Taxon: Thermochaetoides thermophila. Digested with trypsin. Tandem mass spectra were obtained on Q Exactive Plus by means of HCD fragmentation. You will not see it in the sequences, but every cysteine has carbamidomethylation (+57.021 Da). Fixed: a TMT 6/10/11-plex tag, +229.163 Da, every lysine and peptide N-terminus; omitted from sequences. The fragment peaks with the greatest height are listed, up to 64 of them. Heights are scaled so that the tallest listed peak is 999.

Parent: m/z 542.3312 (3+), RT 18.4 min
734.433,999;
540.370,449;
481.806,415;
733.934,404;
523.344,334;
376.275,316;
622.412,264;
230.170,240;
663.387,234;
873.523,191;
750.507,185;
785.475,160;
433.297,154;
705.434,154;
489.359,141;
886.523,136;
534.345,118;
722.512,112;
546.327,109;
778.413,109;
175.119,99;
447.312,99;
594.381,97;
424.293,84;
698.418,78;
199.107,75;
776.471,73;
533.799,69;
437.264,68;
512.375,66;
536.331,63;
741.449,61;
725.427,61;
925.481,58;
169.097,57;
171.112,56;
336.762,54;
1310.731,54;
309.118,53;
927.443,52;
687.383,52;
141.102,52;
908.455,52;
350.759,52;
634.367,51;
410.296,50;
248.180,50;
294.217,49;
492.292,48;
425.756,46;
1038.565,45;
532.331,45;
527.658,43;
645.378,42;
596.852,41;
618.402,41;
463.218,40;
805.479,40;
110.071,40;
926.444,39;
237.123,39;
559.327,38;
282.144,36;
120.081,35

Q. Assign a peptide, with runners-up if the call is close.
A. KLFDETGK
Conf.: secure

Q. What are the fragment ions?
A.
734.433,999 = n/a;
540.370,449 = n/a;
481.806,415 = b4²⁺;
733.934,404 = n/a;
523.344,334 = n/a;
376.275,316 = y1;
622.412,264 = n/a;
230.170,240 = tag ion;
663.387,234 = y4;
873.523,191 = n/a;
750.507,185 = n/a;
785.475,160 = n/a;
433.297,154 = y2;
705.434,154 = n/a;
489.359,141 = n/a;
886.523,136 = n/a;
534.345,118 = y3;
722.512,112 = n/a;
546.327,109 = b5²⁺;
778.413,109 = y5;
175.119,99 = n/a;
447.312,99 = n/a;
594.381,97 = n/a;
424.293,84 = b3²⁺;
698.418,78 = n/a;
199.107,75 = n/a;
776.471,73 = n/a;
533.799,69 = n/a;
437.264,68 = n/a;
512.375,66 = n/a;
536.331,63 = precursor-H2O³⁺;
741.449,61 = n/a;
725.427,61 = n/a;
925.481,58 = y6;
169.097,57 = n/a;
171.112,56 = n/a;
336.762,54 = n/a;
1310.731,54 = n/a;
309.118,53 = n/a;
927.443,52 = n/a;
687.383,52 = n/a;
141.102,52 = n/a;
908.455,52 = y6-NH3;
350.759,52 = b2²⁺;
634.367,51 = n/a;
410.296,50 = n/a;
248.180,50 = n/a;
294.217,49 = b1²⁺;
492.292,48 = n/a;
425.756,46 = n/a;
1038.565,45 = y7;
532.331,45 = n/a;
527.658,43 = n/a;
645.378,42 = y4-H2O;
596.852,41 = b6²⁺;
618.402,41 = n/a;
463.218,40 = n/a;
805.479,40 = n/a;
110.071,40 = n/a;
926.444,39 = n/a;
237.123,39 = n/a;
559.327,38 = n/a;
282.144,36 = n/a;
120.081,35 = immonium F

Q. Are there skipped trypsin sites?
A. 1; cleavage was missed after K1.

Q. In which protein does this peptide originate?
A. J domain-containing protein (CTHT_0065710, G0SGB3, Chaetomium thermophilum), residues 223 to 230.

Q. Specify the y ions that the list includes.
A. y1, y2, y3, y4, y5, y6 and y7.

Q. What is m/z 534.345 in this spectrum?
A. That's y3 at m/z 534.345, in other words the last 3 residues (TGK), charge 1+.